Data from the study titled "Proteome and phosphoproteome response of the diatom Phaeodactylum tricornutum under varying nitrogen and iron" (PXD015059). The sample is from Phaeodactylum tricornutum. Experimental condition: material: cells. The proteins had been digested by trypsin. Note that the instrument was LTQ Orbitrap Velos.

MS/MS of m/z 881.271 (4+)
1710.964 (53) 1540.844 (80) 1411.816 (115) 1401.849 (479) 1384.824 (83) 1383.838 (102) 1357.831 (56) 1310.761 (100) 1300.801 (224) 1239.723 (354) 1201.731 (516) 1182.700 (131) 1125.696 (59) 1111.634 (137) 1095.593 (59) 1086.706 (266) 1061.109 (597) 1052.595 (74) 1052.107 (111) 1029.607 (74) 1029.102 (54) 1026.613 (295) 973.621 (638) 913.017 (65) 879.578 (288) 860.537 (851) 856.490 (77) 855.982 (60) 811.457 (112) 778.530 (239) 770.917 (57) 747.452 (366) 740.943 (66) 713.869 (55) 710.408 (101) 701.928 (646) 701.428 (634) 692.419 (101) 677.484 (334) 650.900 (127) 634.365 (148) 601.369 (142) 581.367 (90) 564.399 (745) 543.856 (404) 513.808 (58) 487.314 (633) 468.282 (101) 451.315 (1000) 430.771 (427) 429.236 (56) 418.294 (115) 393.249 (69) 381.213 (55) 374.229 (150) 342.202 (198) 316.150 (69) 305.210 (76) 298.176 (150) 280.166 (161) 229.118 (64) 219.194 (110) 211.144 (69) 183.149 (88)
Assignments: 451.32 [y1], 564.40 [y2], 677.48 [y3], 778.53 [y4], 879.58 [y5], 1026.61 [y6], 513.81 [y6²⁺], 1125.70 [y7], 1182.70 [y8], 1239.72 [y9], 1310.76 [y10], 1411.82 [y11], 1540.84 [y12], 1710.96 [y14], 855.98 [y14²⁺], 1061.11 [y18²⁺], 1111.63 [y19²⁺], 418.29 [b1], 634.37 [b3], 747.45 [b4], 860.54 [b5], 973.62 [b6], 1086.71 [b7], 1201.73 [b8], 1300.80 [b9], 1401.85 [b10], 1029.10 [y18-CH4SO²⁺], 1052.11 [y18-H2O²⁺], 1052.60 [y18-NH3²⁺], 487.31 [b2-H2O], 1383.84 [b10-H2O], 183.15 [int(PL-CO)], 211.14 [int(PL)], 229.12 [int(LD)], 280.17 [int(VTP-H2O)], 298.18 [int(VTP)], 316.15 [int(DVT)], 342.20 [int(LLD)], 429.24 [int(LDVT)], 468.28 [int(PLSLG)], 581.37 [int(PLSLGL)], 305.21 [tag ion], 856.49 [y14²⁺ iso1], 1029.61 [y18-CH4SO²⁺ iso1]
Possible identities:
  [+304.2054]-LSELLLLDVTPLSLGLETAGGVM[+15.9949]TTLIK[+304.2054]: 99%
Modified residues: an iTRAQ 8-plex tag on the N-terminus, oxidation on M23 and an iTRAQ 8-plex tag on K28
Theoretical neutral mass: 3521.0503 Da
Matched intensity: 75%
Protein: Protein heat shock protein Hsp70 (HSP70A, B7FQ84)
Taxon: Phaeodactylum tricornutum
Precursor neutral mass: 3521.055 Da
Order not shown by the fragments: S2-E3, P11-L14, G15-L16